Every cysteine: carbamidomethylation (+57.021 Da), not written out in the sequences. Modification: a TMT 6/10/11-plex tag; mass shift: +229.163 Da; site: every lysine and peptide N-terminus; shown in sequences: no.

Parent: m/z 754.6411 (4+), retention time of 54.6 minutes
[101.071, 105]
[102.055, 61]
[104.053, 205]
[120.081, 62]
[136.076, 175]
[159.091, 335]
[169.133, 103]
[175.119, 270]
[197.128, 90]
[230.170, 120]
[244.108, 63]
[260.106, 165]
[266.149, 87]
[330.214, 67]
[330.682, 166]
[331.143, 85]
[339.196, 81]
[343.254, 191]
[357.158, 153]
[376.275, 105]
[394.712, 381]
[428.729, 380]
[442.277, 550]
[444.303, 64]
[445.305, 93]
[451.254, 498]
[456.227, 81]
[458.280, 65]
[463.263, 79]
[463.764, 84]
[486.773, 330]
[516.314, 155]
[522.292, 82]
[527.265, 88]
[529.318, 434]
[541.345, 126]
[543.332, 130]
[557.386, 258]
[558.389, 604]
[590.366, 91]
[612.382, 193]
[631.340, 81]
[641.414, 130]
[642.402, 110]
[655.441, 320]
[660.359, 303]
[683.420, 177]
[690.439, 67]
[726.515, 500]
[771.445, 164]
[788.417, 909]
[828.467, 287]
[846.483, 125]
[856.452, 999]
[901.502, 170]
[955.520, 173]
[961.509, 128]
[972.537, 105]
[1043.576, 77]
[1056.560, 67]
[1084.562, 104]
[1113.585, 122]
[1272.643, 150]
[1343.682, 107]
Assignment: DIAMQIAASSPVCVASTEVPQDLLDR
Confidence in the match: very high, 98%
Formula: C125[13C]4H216N33[15N]O44S2 | Monoisotopic mass: 3014.5256 Da | Error: +3.2 ppm | Explained intensity: 43% | Backbone bonds with an ion: 15 of 25 | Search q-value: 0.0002 | Protein: Elongation factor Ts (tsf, A0A6P1ZKE4) | Taxon: Oceanidesulfovibrio marinus
Interpreted peaks:
m/z 175.119: y1
m/z 516.314: y4
m/z 631.340: y5
m/z 856.452: y7
m/z 428.729: y7^2
m/z 955.520: y8
m/z 1084.562: y9
m/z 1272.643: y11
m/z 1343.682: y12
m/z 458.280: b2
m/z 529.318: b3
m/z 660.359: b4
m/z 788.417: b5
m/z 901.502: b6
m/z 972.537: b7
m/z 1043.576: b8
m/z 1113.585: b9-NH3
m/z 331.143: int. AMQ
m/z 357.158: int. PVC
m/z 456.227: int. PVCV
m/z 527.265: int. PVCVA
m/z 101.071: imm Q
m/z 102.055: imm E
m/z 104.053: imm M
m/z 230.170: tag ion
Likely co-fragmented peptide: VVDVEGPMGWDYAAVPLGR [z=3] - y4 442.277, y5 541.345, b3 543.332, y6 612.382, b4 642.402, y7 683.420, b5 771.445, b6 828.467, y8 846.483, y9 961.509, b8 1056.560

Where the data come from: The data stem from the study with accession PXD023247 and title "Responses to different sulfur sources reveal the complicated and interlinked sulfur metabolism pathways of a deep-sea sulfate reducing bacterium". The sample originates from Oceanidesulfovibrio marinus. The sample: run type: fraction series; strain: CS1; material: cells. Peptides were produced with trypsin as the protease. The mass spectrometer used was Q Exactive Plus, with HCD as the fragmentation method.